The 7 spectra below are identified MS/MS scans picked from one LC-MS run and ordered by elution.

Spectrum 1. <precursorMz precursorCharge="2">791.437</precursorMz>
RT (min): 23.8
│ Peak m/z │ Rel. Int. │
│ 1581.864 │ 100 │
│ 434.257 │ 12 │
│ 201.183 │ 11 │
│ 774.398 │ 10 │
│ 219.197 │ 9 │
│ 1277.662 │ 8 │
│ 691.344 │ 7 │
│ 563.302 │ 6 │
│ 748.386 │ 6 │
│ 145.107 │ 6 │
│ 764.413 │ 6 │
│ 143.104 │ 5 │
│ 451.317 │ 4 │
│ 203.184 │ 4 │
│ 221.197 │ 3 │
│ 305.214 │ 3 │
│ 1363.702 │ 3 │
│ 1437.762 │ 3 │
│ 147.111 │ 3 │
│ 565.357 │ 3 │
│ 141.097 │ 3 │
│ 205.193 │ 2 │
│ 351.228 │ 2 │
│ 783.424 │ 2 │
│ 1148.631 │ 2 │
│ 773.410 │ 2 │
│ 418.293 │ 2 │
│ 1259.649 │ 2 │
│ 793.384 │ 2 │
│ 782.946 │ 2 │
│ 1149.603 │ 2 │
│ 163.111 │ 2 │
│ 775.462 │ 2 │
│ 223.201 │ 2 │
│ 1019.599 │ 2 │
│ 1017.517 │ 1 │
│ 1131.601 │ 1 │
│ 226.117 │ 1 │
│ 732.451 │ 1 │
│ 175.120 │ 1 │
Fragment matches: 305.214 -> tag ion, 434.257 -> b1, 451.317 -> y1, 563.302 -> b2, 565.357 -> y2, 691.344 -> b3, 774.398 -> b4-18, 1017.517 -> b6, 1019.599 -> y6, 1131.601 -> y7-17, 1148.631 -> y7
Sequences that fit:
1. (+304.21)-EEQTPQNK(+304.21) (prob. 95%)
Bond coverage: 5 of 7
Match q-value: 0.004

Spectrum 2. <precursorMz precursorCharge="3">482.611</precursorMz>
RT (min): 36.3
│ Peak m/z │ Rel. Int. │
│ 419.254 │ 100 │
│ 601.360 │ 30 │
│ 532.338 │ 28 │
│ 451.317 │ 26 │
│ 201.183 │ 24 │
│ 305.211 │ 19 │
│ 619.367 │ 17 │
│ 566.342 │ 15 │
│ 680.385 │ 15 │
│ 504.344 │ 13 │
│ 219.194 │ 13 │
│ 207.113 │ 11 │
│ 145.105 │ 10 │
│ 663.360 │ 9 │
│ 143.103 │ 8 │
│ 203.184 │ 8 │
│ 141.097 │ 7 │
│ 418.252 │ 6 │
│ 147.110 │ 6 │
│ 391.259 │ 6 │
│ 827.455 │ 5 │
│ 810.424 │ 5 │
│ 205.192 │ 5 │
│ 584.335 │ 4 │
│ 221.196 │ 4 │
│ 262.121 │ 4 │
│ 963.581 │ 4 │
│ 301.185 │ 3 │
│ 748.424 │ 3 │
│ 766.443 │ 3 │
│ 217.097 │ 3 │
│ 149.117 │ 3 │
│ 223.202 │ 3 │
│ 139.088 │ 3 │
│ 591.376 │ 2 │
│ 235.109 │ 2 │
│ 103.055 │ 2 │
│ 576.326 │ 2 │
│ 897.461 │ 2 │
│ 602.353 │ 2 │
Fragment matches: 207.113 -> int SF-28, 217.097 -> int SF-18, 235.109 -> int SF, 305.211 -> tag ion, 391.259 -> a1, 419.254 -> b1, 451.317 -> y1, 504.344 -> a2, 532.338 -> b2, 566.342 -> y2, 591.376 -> a3, 601.360 -> b3-18, 619.367 -> b3, 663.360 -> y3-17, 680.385 -> y3, 748.424 -> b4-18, 766.443 -> b4, 810.424 -> y4-17, 827.455 -> y4, 897.461 -> y5-17
Sequences that fit:
1. (+304.21)-NISFNDK(+304.21) (prob. 99%)
Bond coverage: 6 of 6
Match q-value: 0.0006

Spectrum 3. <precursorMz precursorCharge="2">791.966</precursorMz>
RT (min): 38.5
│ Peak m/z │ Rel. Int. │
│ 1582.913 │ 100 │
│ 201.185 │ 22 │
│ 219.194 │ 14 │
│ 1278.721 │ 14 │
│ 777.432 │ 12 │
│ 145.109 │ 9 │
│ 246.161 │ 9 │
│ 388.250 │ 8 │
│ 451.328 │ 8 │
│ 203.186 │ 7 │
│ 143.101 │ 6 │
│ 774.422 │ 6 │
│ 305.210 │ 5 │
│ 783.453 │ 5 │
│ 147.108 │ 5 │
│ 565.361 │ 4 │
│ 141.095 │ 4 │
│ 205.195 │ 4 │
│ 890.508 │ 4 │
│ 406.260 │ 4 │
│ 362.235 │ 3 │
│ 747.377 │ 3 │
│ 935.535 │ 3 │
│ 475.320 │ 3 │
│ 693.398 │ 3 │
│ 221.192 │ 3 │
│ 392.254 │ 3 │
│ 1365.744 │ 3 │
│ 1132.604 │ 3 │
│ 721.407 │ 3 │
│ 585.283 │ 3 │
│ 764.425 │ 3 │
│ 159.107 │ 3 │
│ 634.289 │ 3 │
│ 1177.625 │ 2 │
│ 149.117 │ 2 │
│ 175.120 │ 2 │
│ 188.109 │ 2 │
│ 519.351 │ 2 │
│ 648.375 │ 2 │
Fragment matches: 305.210 -> tag ion, 406.260 -> b1, 519.351 -> b2, 565.361 -> y2, 648.375 -> b3, 777.432 -> b4, 783.453 -> precursor-17^2, 890.508 -> b5, 935.535 -> y5, 1132.604 -> b7, 1582.913 -> precursor
Sequences that fit:
1. (+304.21)-TIEELQNK(+304.21) (prob. 90%)
Bond coverage: 7 of 7
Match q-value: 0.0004

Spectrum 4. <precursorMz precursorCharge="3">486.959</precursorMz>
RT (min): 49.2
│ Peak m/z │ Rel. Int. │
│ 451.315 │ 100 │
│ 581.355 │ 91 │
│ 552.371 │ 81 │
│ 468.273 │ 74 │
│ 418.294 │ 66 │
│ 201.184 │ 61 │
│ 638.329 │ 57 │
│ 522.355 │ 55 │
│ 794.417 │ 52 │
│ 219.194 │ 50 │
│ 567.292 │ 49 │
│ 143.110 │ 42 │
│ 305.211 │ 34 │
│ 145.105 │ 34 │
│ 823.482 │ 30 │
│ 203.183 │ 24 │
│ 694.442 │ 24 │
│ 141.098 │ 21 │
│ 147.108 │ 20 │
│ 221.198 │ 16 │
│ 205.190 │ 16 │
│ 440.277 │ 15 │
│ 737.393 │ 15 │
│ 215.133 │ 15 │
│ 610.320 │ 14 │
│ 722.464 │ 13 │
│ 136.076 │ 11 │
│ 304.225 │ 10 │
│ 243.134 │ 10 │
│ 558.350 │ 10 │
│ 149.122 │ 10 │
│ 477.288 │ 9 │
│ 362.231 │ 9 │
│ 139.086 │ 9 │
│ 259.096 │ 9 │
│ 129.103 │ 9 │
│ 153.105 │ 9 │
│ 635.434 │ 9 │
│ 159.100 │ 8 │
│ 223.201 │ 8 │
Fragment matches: 305.211 -> tag ion, 418.294 -> b1, 451.315 -> y1, 552.371 -> y2, 567.292 -> b2, 638.329 -> b3, 722.464 -> y4, 737.393 -> b4, 794.417 -> b5
Sequences that fit:
1. (+304.21)-IC(+45.99)AVGITK(+304.21) (prob. 99%)
Bond coverage: 7 of 7
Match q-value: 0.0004

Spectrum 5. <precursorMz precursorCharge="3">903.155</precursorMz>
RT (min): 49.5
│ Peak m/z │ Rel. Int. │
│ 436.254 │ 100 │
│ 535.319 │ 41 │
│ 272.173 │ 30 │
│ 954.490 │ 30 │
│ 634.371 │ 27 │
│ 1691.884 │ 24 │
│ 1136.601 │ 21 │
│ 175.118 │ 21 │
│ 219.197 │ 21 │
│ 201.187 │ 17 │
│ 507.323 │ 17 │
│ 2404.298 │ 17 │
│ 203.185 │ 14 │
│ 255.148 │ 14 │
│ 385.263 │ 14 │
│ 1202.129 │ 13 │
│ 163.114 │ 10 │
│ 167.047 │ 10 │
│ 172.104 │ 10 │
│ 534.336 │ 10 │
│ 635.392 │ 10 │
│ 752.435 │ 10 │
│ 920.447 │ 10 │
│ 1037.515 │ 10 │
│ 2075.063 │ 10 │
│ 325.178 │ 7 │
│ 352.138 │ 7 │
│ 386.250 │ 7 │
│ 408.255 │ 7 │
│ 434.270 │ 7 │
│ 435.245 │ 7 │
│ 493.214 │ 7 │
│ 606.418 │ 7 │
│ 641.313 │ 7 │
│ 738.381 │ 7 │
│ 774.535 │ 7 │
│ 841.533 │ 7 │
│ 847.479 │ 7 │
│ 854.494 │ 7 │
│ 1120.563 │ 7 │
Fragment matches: 175.118 -> y1, 255.148 -> y2-17, 272.173 -> y2, 385.263 -> y3, 408.255 -> a1, 436.254 -> b1, 507.323 -> a2, 535.319 -> b2, 954.490 -> y8, 1136.601 -> y21^2, 1691.884 -> y15
Sequences that fit:
1. (+304.21)-MVVPGLDGAQIPRDPSQQELPR (prob. 90%)
Bond coverage: 7 of 21
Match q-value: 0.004

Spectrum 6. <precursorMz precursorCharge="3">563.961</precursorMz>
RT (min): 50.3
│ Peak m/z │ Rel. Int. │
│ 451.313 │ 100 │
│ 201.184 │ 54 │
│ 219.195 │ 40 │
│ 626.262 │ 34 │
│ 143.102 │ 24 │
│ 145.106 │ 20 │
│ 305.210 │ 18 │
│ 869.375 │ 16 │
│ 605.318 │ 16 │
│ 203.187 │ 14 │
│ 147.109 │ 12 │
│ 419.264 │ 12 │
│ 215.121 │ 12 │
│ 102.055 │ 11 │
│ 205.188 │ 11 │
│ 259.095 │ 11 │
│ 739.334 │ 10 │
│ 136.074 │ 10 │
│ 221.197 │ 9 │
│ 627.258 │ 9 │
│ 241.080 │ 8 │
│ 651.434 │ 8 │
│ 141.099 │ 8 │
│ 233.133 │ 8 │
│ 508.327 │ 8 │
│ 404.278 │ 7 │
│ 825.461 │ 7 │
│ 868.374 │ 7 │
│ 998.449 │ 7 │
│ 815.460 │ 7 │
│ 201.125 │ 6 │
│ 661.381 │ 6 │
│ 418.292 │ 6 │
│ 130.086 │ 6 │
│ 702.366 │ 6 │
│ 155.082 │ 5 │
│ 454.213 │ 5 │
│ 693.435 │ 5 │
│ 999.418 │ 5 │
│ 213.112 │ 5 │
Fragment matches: 102.055 -> E immonium, 305.210 -> tag ion, 451.313 -> y1, 693.435 -> y3, 739.334 -> b4, 868.374 -> b5
Sequences that fit:
1. (+304.21)-C(+45.99)GDLEEELK(+304.21) (prob. 99%)
Bond coverage: 4 of 8
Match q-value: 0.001

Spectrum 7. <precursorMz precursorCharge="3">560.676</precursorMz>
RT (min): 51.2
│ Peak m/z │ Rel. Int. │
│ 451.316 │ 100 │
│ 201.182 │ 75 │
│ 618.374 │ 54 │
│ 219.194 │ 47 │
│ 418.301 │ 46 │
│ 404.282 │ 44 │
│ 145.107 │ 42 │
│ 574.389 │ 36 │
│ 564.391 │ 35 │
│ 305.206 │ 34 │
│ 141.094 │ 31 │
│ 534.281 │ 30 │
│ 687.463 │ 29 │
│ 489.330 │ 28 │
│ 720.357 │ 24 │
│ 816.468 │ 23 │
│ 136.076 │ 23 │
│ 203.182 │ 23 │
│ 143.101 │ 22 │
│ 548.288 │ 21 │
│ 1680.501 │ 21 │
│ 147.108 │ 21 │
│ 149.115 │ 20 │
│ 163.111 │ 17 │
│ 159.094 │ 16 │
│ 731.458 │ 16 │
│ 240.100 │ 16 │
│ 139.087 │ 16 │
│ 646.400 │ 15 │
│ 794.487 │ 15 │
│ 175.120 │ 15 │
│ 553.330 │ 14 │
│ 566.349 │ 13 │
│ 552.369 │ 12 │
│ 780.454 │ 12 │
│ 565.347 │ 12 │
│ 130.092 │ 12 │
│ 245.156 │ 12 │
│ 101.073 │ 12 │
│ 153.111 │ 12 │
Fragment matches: 418.301 -> b1, 451.316 -> y1, 489.330 -> b2, 564.391 -> y2, 618.374 -> b3, 731.458 -> b4
Sequences that fit:
1. (+304.21)-LAELQEQLK(+304.21) (prob. 99%)
Bond coverage: 6 of 8
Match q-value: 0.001

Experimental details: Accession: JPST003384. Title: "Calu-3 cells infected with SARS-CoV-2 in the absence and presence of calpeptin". The sample derives from Homo sapiens. Sample conditions: strain: Calu-3; material: cells. Enzyme: trypsin. Spectrometer: TripleTOF 5600.